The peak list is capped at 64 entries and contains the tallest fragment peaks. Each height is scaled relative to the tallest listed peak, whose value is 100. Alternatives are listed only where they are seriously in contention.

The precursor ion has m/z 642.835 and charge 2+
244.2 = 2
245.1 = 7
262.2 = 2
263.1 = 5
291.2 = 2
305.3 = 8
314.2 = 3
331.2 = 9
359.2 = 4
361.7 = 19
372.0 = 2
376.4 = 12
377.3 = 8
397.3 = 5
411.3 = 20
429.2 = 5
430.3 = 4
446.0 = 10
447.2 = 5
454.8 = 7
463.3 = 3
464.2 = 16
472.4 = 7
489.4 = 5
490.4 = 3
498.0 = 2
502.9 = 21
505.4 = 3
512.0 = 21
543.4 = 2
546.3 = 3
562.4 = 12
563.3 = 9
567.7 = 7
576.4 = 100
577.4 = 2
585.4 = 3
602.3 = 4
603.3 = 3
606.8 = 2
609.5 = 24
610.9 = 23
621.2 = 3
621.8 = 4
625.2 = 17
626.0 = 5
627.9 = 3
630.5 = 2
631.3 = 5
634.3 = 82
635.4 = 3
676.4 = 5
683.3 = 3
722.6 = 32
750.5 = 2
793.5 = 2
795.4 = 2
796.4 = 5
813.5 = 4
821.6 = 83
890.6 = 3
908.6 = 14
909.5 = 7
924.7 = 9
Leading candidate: (+229.16)-EIHLVSNED
How sure: 99%
Molecular formula: C52[13C]4H90N13[15N]O20
Monoisotopic mass: 1283.6560 Da
Source protein: Protein mono-ADP-ribosyltransferase PARP9 (PARP9, Q8IXQ6)
Residues: 274-282
Termini: one end was not made by the enzyme
Annotated peaks: 245.1 is y2-H2O | 263.1 is y2 | 331.2 is a1 | 411.3 is b5^2 | 464.2 is y4 | 472.4 is b2 | 512.0 is b7^2 | 546.3 is y5-NH3 | 563.3 is y5 | 576.4 is b8^2 | 609.5 is b3 | 634.3 is p-H2O^2 | 676.4 is y6 | 722.6 is b4 | 795.4 is y7-H2O | 796.4 is y7-NH3 | 813.5 is y7 | 821.6 is b5 | 890.6 is b6-H2O | 908.6 is b6

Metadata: The sample derives from Homo sapiens. The sample: run type: fraction series; strain: Jurkat; material: cells; health: T-cell acute lymphoblastic leukemia cell line; time: 4 hours; tmt channels: vehicle (DMSO) x3, ALV1 1 µM, ALV2 1 µM; fraction: 18. Proteins were digested with trypsin. Setup: Orbitrap Fusion Lumos, CID. Fragments were measured at unit resolution, so match them within 0.5 m/z.